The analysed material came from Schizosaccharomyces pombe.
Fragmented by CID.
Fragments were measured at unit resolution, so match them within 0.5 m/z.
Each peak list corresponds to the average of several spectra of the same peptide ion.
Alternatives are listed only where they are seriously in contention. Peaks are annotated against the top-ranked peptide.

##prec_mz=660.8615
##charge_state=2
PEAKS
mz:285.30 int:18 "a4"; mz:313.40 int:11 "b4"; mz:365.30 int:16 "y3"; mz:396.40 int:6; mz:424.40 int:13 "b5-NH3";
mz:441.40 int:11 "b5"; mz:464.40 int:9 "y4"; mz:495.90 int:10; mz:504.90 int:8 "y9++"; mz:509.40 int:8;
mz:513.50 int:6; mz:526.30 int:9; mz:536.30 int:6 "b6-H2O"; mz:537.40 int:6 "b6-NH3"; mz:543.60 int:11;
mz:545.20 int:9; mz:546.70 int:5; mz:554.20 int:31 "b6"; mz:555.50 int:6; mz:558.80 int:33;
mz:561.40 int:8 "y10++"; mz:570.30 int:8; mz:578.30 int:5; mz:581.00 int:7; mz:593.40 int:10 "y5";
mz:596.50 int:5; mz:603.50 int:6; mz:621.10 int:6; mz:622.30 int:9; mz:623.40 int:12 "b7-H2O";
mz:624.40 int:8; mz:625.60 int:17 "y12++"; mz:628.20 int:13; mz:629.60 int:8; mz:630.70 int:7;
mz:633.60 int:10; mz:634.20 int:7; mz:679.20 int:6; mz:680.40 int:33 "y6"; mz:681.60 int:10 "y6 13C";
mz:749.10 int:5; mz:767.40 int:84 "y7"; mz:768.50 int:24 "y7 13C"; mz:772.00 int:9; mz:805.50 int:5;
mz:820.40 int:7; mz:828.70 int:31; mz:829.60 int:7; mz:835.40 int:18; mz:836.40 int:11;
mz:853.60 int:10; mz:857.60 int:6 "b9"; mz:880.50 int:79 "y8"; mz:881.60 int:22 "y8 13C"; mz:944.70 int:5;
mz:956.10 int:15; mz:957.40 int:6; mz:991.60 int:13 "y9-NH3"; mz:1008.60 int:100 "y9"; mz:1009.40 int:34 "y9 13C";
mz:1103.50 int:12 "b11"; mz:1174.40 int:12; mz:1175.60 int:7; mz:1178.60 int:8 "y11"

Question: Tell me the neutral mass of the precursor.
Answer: The value is 1319.708 Da, the product of (m/z − 1.00728) and 2.

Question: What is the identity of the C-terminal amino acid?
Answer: K = lysine.

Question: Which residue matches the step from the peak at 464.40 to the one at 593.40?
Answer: The two peaks differ by 129.00; this matches glutamate (E), residue mass 129.04.

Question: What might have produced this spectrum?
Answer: AAGIQLSSEVFAK - 99%

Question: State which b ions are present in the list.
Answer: b4, b5, b6, b9 and b11.

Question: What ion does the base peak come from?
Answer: m/z 1008.60 corresponds to y9, i.e. the last 9 residues (QLSSEVFAK), charge 1+.

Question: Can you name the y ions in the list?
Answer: y3, y4, y5, y6, y7, y8, y9, y10, y11 and y12.